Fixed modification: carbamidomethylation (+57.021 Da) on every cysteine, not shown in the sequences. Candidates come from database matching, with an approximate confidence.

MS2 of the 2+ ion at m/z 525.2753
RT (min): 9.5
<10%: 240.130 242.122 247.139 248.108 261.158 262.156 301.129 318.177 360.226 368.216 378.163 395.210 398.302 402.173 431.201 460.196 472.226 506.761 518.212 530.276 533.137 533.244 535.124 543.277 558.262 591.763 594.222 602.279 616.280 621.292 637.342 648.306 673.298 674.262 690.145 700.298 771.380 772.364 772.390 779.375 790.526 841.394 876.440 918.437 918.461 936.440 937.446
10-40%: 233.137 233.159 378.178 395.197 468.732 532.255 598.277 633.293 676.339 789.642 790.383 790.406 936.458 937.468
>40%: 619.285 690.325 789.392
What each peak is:
- y3, 395.20
- y4, 532.26
- y5, 619.29
- y6, 690.33
- y7, 789.39
- y8, 936.46
- y8^2+, 468.73
- b2, 261.16
- b3, 360.23
- y3-NH3, 378.18
- y6-NH3, 673.30
- y7-H2O, 771.38
- y7-NH3, 772.36
- y8-H2O, 918.46
- b6-H2O, 637.34
- a2, 233.16
- int(FV), 247.14
- int(FVA), 318.18
- y8 isotope, 937.47
Ranking:
- IFVASHYGR (prob. 99%)
Modified residues: none
Elemental formula: C49H72N14O12
Monoisotopic mass: 1048.5454 Da
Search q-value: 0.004

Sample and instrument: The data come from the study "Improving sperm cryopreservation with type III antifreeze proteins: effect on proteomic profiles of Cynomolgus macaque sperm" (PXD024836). Sample details: organism: Macaca fascicularis; material: sperm. Protein digestion was performed with trypsin. Recorded on timsTOF Pro.